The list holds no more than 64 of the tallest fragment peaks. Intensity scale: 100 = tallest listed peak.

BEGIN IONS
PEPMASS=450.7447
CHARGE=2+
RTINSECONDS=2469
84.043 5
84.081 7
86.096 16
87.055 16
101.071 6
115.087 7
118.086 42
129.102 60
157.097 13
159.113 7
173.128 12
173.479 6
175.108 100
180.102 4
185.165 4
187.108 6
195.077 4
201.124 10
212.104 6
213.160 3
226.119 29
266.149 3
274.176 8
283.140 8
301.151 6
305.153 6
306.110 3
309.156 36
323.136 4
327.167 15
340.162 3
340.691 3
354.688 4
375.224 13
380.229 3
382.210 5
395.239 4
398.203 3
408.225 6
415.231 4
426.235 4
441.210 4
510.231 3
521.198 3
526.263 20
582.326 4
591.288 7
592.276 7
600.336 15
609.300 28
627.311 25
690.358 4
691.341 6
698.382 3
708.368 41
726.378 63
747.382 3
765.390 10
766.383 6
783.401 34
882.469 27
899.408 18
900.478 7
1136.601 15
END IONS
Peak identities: 118.086: y1; 175.108: y2; 274.176: y3; 375.224: y4; 600.336: y6; 187.108: b2; 301.151: b3; 398.203: b4; 526.263: b5; 627.311: b6; 726.378: b7; 783.401: b8; 157.097: y2-H2O; 582.326: y6-H2O; 283.140: b3-H2O; 609.300: b6-H2O; 708.368: b7-H2O; 765.390: b8-H2O; 159.113: a2; 698.382: a7; 900.478: parent; 173.128: internal TV-CO; 201.124: internal TV; 212.104: internal NP; 226.119: internal PQ; 309.156: internal PQT-H2O; 327.167: internal PQT; 340.162: internal NPQ; 426.235: internal PQTV; 441.210: internal NPQT; 84.043: Imm-Q-NH3; 87.055: Imm-N; 101.071: Imm-Q
Leading candidate: VSNPQTVGV
Chance of being right: 0.99
Modified residues: none
Elemental formula: C38H65N11O14
Precursor mass error: +4.0 ppm
Explained intensity: 70%
Bonds covered: 7 of 8
Protein match: Sorting nexin-3 (SNX3, O60493)
Organism: Homo sapiens
Neutral mass: 899.475 Da
Stretches of unproven order: V1-S2

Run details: The sample originates from Homo sapiens. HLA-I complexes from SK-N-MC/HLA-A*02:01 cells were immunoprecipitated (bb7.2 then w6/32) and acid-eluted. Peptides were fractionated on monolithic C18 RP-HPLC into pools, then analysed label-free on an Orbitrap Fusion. Sample details: run type: fraction series; strain: SK-N-MC expressing HLA-A*02:01; material: cells; health: Ewing sarcoma; treatment: untreated; extract: HLA class I peptides (bb7.2 immunoprecipitation); fraction: 1. These are peptides measured without any protease digest. The peptides were measured on Orbitrap Fusion.